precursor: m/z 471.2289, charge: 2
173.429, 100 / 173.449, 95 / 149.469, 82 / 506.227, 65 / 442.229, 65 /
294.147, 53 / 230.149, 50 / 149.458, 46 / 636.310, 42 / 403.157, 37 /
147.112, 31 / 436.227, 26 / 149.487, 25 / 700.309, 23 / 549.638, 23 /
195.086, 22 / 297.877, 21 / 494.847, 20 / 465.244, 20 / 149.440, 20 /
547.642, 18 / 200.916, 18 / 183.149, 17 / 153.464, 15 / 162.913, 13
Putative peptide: LQGHPDM(ox)K (98%)
Modified residues: oxidation on M7 | Chemical formula: C39H64N12O13S | Error: -0.4 ppm | Bond coverage: 4 of 7 | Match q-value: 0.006 | Measured neutral mass: 940.443 Da
Fragment assignments: 147.112 y1 +K, 294.147 y2 +M(ox), 506.227 y4 +PD, 700.309 y6 +GH, 436.227 b4, 230.149 y2-CH4SO, 442.229 y4-CH4SO, 636.310 y6-CH4SO

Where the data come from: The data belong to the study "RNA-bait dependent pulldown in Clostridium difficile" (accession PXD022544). Sample organism: Clostridioides difficile 630. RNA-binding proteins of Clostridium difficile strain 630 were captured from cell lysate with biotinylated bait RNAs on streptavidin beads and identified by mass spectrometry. Recorded for this sample: strain: 630; material: cell lysate; extract: RNA-bait pull-down eluate (streptavidin beads). Digested with trypsin. Instrument: Orbitrap Fusion; fragmentation: HCD.